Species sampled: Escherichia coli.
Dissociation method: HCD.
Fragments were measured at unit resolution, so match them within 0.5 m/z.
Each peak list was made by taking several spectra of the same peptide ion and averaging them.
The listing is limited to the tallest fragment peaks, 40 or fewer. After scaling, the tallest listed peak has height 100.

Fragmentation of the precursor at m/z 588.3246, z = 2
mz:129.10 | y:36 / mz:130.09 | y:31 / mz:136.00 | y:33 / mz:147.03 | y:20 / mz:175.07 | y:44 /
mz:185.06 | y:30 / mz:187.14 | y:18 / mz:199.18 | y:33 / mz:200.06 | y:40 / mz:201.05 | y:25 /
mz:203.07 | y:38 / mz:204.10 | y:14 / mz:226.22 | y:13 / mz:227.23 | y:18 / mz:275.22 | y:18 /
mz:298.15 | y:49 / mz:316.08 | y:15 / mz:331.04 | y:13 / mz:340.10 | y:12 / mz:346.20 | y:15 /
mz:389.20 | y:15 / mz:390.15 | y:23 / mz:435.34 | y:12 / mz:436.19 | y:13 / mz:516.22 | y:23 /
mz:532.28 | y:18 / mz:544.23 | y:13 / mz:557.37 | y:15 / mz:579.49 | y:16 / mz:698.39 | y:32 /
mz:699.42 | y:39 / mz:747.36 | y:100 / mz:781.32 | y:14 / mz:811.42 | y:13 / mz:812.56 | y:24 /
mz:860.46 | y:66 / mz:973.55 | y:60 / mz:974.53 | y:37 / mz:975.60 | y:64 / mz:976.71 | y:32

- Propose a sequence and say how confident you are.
  TTLISQWAAGK
Assignment confidence: 0.99

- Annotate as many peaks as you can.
  147.03: y1; 204.10: y2; 275.22: y3; 346.20: y4; 532.28: y5; 747.36: y7; 860.46: y8; 973.55: y9; 203.07: b2; 316.08: b3; 516.22: b5; 129.10: y1-18; 187.14: y2-17; 185.06: b2-18; 298.15: b3-18; 175.07: a2; 579.49: p-18^2; 974.53: y9 13C